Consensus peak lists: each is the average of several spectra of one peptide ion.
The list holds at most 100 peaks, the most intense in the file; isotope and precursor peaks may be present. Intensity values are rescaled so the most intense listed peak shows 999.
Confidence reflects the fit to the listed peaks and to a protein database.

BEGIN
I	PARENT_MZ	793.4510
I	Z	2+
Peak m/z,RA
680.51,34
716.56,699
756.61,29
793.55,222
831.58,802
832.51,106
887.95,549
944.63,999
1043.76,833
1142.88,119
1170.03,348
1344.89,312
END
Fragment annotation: y6 716.56 | y7 831.58 | y8 944.63 | y9 1043.76 | y10 1142.88 | y12 1344.89 | y7 isotope 832.51
What it could be:
* LQSDVVLDPLLAFR (confidence 0.90)
Share of listed intensity explained: 77%; Backbone bonds with an ion: 6 of 13; From protein: Dihydrolipoyllysine-residue acetyltransferase component 1 of pyruvate dehydrogenase complex, mitochondrial (LTA3, Q0WQF7); Residues whose order the peaks leave open: L1-Q2, S3-D4, P9-R14

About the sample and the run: The specimen is from Arabidopsis thaliana. Fragmentation type: CID. Expect fragment mass errors of up to 0.5 m/z.